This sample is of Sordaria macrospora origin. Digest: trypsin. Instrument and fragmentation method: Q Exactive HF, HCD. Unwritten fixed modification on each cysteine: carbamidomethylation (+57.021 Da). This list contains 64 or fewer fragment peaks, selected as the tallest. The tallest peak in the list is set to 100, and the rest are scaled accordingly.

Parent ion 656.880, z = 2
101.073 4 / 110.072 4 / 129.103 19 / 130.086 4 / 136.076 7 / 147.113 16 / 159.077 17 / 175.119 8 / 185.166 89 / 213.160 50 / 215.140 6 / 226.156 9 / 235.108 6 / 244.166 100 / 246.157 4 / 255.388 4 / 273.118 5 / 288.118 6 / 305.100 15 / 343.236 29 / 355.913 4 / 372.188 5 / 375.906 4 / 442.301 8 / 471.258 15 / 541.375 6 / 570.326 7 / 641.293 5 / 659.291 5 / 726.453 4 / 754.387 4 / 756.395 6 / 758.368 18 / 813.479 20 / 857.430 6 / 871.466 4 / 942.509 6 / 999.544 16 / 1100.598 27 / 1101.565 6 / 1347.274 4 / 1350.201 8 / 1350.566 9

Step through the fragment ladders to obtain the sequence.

Precursor at m/z 656.880 and 2+, hence neutral mass 1311.745 Da.

With water plus a proton (19.018) as the starting point, the y ladder from the C-terminus reads:
y1 147.113: +128.095 = K
y2 244.166: +97.053 = P
y3 343.236: +99.070 = V
y4 442.301: +99.065 = V
y5 541.375: +99.074 = V
y7 726.453: +185.078 = a mass that would fit A + N, or G + Q
y8 813.479: +87.026 = S
y9 942.509: +129.030 = E
y10 999.544: +57.035 = G
y11 1100.598: +101.054 = T
Gap from the last y ion to MH+: 212.15 = a mass that would fit L/I + V

Start at 1.007 (a proton) and follow the b series from the N-terminus:
b2 213.160: +212.153 = a mass that would fit L/I + V
b ion 871.466: +658.306 = an open gap

Together the steps give (212.153 Da)TGES(185.078 Da)VVVPK, with each open stretch written as its mass.

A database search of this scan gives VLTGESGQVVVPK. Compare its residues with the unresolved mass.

212.153 = VL (calculated 212.152)
185.078 = GQ (calculated 185.080)
Its calculated mass is 1311.740 Da, and the precursor gives 1311.745.

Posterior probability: 99%
Peaks accounted for: 147.113 is y1+, 244.166 is y2+, 343.236 is y3+, 442.301 is y4+, 541.375 is y5+, 726.453 is y7+, 813.479 is y8+, 942.509 is y9+, 999.544 is y10+, 1100.598 is y11+, 213.160 is b2+, 871.466 is b9+, 129.103 is y1-H2O+, 130.086 is y1-NH3+, 226.156 is y2-H2O+, 754.387 is b8-H2O+, 185.166 is a2+, 159.077 is internal TG, 215.140 is internal LT, 273.118 is internal SGQ, 288.118 is internal TGE, 372.188 is internal SGQV